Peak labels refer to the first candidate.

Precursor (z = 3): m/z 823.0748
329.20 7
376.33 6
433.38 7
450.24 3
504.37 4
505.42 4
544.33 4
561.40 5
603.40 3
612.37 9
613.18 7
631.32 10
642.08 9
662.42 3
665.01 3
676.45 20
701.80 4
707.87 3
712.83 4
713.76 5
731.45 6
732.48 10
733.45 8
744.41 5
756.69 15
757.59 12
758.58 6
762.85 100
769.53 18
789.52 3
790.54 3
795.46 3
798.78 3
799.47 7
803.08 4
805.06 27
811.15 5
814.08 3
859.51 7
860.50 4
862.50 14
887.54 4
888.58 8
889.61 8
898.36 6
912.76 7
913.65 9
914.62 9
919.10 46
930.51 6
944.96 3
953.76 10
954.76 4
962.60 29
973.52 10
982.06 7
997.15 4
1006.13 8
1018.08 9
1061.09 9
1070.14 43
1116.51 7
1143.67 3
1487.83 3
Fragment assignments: 329.20 = y2 +FY, 544.33 = y4 +SQ, 631.32 = y5 +S, 744.41 = y6 +L, 859.51 = y7 +D, 930.51 = y8 +A, 1116.51 = y9 +W, 376.33 = b5²⁺, 612.37 = b10²⁺, 676.45 = b11²⁺ +Q, 769.53 = b12²⁺ +W, 805.06 = b13²⁺ +A, 862.50 = b14²⁺ +D, 919.10 = b15²⁺ +L, 962.60 = b16²⁺ +S, 1006.13 = b17²⁺ +S, 1070.14 = b18²⁺ +Q, 1143.67 = b19²⁺ +F, 953.76 = b16-H2O²⁺, 1061.09 = b18-H2O²⁺, 860.50 = y7+i
Proposed peptide: [TMT6plex]-AVTLHDQGTAQWADLSSQFY, 99%
PTMs: a TMT 6/10/11-plex tag on the N-terminus
Formula: C108[13C]4H164N27[15N]O35
Error: +0.3 ppm
Matched intensity: 46%
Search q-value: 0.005
Specificity: one end was not made by the enzyme
Order taken from the database: A1-H5, D6-A10

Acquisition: Sample from Homo sapiens. The study develops small-molecule molecular glues that reprogram the CRL4-CRBN E3 ligase to degrade the Treg transcription factor Helios. Global proteomics in Jurkat cells treated with DMSO (triplicate) or 1 µM of compound ALV1 or ALV2 for 4 hours assesses degradation selectivity, with all conditions multiplexed in one TMT 11-plex pool analysed as 24 fractions. Experimental condition: run type: fraction series; strain: Jurkat; material: cells; health: T-cell acute lymphoblastic leukemia cell line; time: 4 hours; tmt channels: vehicle (DMSO) x3, ALV1 1 µM, ALV2 1 µM; fraction: 12. The proteins underwent trypsin digestion. Which instrument and fragmentation? Orbitrap Fusion Lumos and CID. Fragment masses are of low resolution, good to about 0.5 m/z.